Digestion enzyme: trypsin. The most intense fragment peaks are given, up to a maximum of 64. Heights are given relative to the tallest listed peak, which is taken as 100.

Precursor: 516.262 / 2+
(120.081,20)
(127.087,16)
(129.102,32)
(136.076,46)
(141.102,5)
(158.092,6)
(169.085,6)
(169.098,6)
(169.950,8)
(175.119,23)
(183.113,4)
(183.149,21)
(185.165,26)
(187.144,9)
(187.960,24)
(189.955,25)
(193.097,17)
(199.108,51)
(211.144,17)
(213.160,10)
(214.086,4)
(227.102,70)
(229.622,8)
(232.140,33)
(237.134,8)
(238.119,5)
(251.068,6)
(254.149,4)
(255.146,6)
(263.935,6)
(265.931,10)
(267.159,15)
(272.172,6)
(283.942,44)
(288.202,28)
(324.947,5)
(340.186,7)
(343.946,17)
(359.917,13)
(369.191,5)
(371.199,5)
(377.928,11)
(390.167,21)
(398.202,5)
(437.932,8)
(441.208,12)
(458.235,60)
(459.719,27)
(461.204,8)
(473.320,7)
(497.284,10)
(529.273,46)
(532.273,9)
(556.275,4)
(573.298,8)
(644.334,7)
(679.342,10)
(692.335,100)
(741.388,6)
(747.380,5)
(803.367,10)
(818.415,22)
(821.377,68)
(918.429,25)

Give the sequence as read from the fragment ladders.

The neutral mass calculated from the precursor m/z 516.262 and charge 2+ is 1030.509 Da.

We read the y series from the C-terminus, starting from water plus a proton (19.018):
y1 175.119: +156.101 = R
y2 232.140: +57.021 = G
y4 458.235: +226.095 = perhaps E + P (order unknown)
y5 529.273: +71.038 = A
y6 692.335: +163.062 = Y
y7 821.377: +129.042 = E
y8 918.429: +97.052 = P
Delta mass, final y ion to intact peptide (MH+): 113.09 = L/I

Start at 1.007 (a proton) and follow the b series from the N-terminus:
b2 211.144: +210.137 = perhaps L/I + P (order unknown)
b3 340.186: +129.042 = E

The steps fix LPEYA<226.095>GR, where a mass stands for residues that they leave open. Any L could be I.

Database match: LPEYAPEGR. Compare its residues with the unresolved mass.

The gap of 226.095 is PE, calculated 226.095.
The whole peptide comes to 1030.508 Da, against 1030.509 measured.

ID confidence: 0.99
Peak assignments: [(692.335, "y6"), (227.102, "int. PE"), (821.377, "y7"), (458.235, "y4"), (199.108, "int. PE-CO"), (136.076, "imm Y"), (529.273, "y5"), (232.140, "y2"), (459.719, "y8++"), (918.429, "y8"), (175.119, "y1"), (183.149, "a2"), (390.167, "int. PEY"), (211.144, "b2"), (441.208, "y4-NH3"), (803.367, "y7-H2O"), (229.622, "y4++"), (461.204, "int. PEYA"), (340.186, "b3"), (158.092, "y1-NH3"), (169.098, "int. AP"), (141.102, "int. AP-CO"), (556.275, "b5-H2O")]